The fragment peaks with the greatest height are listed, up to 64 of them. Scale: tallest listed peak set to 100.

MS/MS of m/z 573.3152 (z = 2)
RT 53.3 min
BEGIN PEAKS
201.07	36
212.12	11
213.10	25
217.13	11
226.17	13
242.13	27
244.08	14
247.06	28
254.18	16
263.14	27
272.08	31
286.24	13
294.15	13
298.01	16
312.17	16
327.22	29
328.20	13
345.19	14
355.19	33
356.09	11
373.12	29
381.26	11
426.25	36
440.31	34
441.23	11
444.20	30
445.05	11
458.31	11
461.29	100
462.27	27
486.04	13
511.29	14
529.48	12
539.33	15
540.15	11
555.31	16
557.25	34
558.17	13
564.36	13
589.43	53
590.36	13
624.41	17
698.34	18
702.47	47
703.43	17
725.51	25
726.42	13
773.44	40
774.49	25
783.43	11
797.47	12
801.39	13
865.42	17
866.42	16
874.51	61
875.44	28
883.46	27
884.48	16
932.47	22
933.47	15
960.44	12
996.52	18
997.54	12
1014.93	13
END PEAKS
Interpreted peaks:
| m/z | ion |
|---|---|
| 461.29 | y4 |
| 874.51 | y8 |
| 589.43 | y5 |
| 702.47 | y6 |
| 773.44 | y7 |
| 426.25 | b5-H2O |
| 557.25 | b6 |
| 355.19 | b4-H2O |
| 272.08 | b3 |
| 444.20 | b5 |
| 373.12 | b4 |
| 875.44 | y8 isotope |
| 462.27 | y4 isotope |
| 263.14 | y2 |
| 883.46 | b9 |
| 774.49 | y7 isotope |
| 996.52 | b10 |
| 865.42 | b9-H2O |
| 703.43 | y6 isotope |
| 254.18 | b3-H2O |
| 884.48 | b9 isotope |
| 539.33 | b6-H2O |
| 244.08 | a3 |
| 345.19 | a4 |
| 558.17 | b6 isotope |
| 590.36 | y5 isotope |
| 564.36 | precursor-H2O++ |
| 997.54 | b10 isotope |
| 445.05 | b5 isotope |
| 356.09 | b4-H2O isotope |
Putative IDs:
1. GDVTALKPTIM (prob. 0.99)
Mods: none
Formula: C50H88N12O16S
Calculated mass: 1144.6162 Da
Explained intensity: 59%
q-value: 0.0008
Neutral mass: 1144.616 Da
Cleavage: one end was not made by the enzyme

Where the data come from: The sample was prepared from Arabidopsis thaliana. Conditions of this sample: genotype: DCS5 overexpression (YFP tag); treatment: immunoprecipitation bait DCS5 (YFP tag). enzyme=trypsin. The mass spectrometer used was Orbitrap Fusion, with HCD as the fragmentation method. Fragment tolerance: 0.5 m/z.